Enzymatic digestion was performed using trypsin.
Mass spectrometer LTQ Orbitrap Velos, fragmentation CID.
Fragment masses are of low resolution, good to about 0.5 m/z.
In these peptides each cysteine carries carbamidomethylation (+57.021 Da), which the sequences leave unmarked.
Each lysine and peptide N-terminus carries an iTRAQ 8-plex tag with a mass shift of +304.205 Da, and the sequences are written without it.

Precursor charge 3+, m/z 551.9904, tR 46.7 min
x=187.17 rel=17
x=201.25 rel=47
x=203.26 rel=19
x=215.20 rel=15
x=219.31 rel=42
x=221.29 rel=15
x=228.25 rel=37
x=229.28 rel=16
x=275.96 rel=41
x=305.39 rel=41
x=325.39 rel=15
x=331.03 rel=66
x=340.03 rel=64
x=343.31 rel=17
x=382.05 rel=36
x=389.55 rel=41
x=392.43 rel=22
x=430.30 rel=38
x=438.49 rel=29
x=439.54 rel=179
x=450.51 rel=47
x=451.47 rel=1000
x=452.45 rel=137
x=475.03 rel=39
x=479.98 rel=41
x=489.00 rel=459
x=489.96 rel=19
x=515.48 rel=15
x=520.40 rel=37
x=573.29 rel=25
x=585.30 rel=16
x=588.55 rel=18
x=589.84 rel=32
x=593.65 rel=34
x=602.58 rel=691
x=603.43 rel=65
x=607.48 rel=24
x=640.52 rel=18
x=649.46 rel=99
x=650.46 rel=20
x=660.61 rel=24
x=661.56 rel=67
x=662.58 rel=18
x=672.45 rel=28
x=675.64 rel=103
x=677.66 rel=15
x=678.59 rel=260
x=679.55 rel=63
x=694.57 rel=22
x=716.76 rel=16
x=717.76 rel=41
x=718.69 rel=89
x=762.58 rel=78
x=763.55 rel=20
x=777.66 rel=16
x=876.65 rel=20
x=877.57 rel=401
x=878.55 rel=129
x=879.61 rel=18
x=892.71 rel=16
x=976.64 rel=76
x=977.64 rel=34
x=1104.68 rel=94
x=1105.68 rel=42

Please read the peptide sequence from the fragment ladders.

Precursor m/z = 551.9904, charge = 3+, neutral mass = 1652.949 Da.

Take water plus a proton (19.018) as the start and read the y series from the C-terminus:
y1 451.47: +432.45 = K(+304.21)
y3 678.59: +227.12 = a mass that would fit A + R, or L/I + N, or Q + V
y4 777.66: +99.07 = V
Step from the last y ion to MH+: 876.30 = unidentified residues

Series: b; read from: N-terminus; start: a proton (1.007):
b1 392.43: +391.42 = S with the terminal +304.21
b2 520.40: +127.97 = Q
b3 649.46: +129.06 = E
b4 762.58: +113.12 = L/I
b5 877.57: +114.99 = D
b6 976.64: +99.07 = V
b7 1104.68: +128.04 = Q
The gap from the last b ion to the whole peptide (MH+, less water) is 531.27, which corresponds to a mass that would fit K(+304.21) + V

Between the cleavages of b 1104.68 and y 451.47, by the precursor mass: 98.81 = V

The match is the peptide SQELDVQVK. Its calculated mass is 1652.956 Da. The ladders do not distinguish L from I.

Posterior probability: 0.99
Explained peaks: 451.47 -> y1, 275.96 -> y2^2+, 678.59 -> y3, 777.66 -> y4, 389.55 -> y4^2+, 392.43 -> b1, 520.40 -> b2, 649.46 -> b3, 762.58 -> b4, 382.05 -> b4^2+, 877.57 -> b5, 439.54 -> b5^2+, 976.64 -> b6, 489.00 -> b6^2+, 1104.68 -> b7, 602.58 -> b8^2+, 660.61 -> y3-H2O, 661.56 -> y3-NH3, 430.30 -> b5-H2O^2+, 479.98 -> b6-H2O^2+, 452.45 -> y1 iso1, 650.46 -> b3 iso1, 662.58 -> y3-NH3 iso1, 679.55 -> y3 iso1, 763.55 -> b4 iso1, 878.55 -> b5 iso1, 977.64 -> b6 iso1, 1105.68 -> b7 iso1